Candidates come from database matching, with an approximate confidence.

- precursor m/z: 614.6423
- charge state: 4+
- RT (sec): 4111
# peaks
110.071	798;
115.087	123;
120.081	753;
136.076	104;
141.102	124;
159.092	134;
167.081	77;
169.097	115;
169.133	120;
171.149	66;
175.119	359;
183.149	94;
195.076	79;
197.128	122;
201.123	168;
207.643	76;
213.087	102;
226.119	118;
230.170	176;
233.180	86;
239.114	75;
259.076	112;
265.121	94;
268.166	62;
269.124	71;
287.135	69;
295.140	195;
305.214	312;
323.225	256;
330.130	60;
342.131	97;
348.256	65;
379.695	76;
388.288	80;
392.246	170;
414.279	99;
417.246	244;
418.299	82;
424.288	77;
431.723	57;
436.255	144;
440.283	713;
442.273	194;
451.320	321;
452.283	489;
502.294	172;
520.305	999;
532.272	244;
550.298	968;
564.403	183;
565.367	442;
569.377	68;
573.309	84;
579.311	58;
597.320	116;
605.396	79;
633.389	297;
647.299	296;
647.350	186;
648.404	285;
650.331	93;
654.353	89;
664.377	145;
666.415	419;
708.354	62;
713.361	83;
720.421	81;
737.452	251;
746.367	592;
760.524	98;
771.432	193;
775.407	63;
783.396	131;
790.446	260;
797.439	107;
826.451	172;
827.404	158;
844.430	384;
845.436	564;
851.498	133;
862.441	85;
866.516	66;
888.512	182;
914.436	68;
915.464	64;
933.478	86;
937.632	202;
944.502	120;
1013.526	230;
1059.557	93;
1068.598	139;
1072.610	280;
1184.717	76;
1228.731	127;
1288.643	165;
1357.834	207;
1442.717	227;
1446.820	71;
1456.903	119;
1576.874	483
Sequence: [TMTpro]-ISK[TMTpro]PPPEVPAAPVLK[TMTpro]
Confidence in the match: 90%
Theoretical neutral mass: 2454.5396 Da; Precursor mass error: +0.2 ppm; Matched intensity: 8%; Bond coverage: 7 of 14; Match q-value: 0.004; Protein: Gamma-aminobutyric acid receptor subunit alpha-4 (Gabra4, P28471); Position in protein: 355-369; Neutral mass: 2454.540 Da; Order taken from the database: S2-K3, P4-E7, P9-A11, P12-V13
Matched peaks:
| m/z | ion |
|---|---|
| 305.214 | intact tag |
| 418.299 | b(1) |
| 451.320 | y(1) |
| 564.403 | y(2) |
| 760.524 | y(4) |
| 937.632 | b(3) |
| 1357.834 | b(7) |
| 1456.903 | b(8) |

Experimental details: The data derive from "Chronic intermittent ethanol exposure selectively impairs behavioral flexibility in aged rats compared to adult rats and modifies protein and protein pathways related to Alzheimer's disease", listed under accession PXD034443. Sample species: Rattus norvegicus. Conditions of this sample: material: hippocampus; time: young adult (8 weeks old at start); tmt mix: ethanol gavage and water gavage rats; fraction: 16. Protease used: trypsin. The experiment used Q Exactive HF as its mass spectrometer.